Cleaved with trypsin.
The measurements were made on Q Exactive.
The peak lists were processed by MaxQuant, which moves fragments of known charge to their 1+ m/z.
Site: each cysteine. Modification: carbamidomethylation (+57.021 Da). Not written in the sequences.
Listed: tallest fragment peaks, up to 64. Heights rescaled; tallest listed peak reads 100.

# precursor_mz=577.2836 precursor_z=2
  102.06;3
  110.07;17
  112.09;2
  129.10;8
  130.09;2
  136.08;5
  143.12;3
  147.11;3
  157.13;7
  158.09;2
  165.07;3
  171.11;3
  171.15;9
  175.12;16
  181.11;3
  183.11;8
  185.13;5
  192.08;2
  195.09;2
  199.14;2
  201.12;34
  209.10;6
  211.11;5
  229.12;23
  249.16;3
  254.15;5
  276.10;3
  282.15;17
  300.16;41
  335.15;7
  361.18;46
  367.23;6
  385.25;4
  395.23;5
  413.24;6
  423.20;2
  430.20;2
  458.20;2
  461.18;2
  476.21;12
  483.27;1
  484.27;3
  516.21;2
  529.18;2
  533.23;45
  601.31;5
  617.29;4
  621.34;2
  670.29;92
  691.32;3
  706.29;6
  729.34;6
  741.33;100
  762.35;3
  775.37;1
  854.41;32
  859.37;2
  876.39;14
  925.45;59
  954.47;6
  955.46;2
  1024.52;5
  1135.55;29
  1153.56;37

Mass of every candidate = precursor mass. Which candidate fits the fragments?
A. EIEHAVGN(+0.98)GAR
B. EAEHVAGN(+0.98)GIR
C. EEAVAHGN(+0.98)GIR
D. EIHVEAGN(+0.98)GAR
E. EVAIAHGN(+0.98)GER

Final answer: E, EVAIAHGN(+0.98)GER. b and y ions matched: 2 for A, 2 for B, 2 for C, 2 for D and 13 for E.

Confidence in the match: 0.99
Fragment annotation:
102.06 → a1
110.07 → immonium H
112.09 → immonium R-NH3
143.12 → int. VA-CO
157.13 → int. AI-CO
158.09 → y1-NH3
171.11 → int. VA
175.12 → y1
181.11 → int. AH-CO
185.13 → int. AI
195.09 → int. HG
201.12 → a2
209.10 → int. AH
211.11 → b2-H2O
229.12 → b2
282.15 → b3-H2O
300.16 → b3
361.18 → y3
395.23 → b4-H2O
413.24 → b4
458.20 → y4-H2O
476.21 → y4
516.21 → y5-NH3
533.23 → y5
621.34 → b6
670.29 → y6
741.33 → y7
775.37 → b8-H2O
854.41 → y8
925.45 → y9
1024.52 → y10
1153.56 → precursor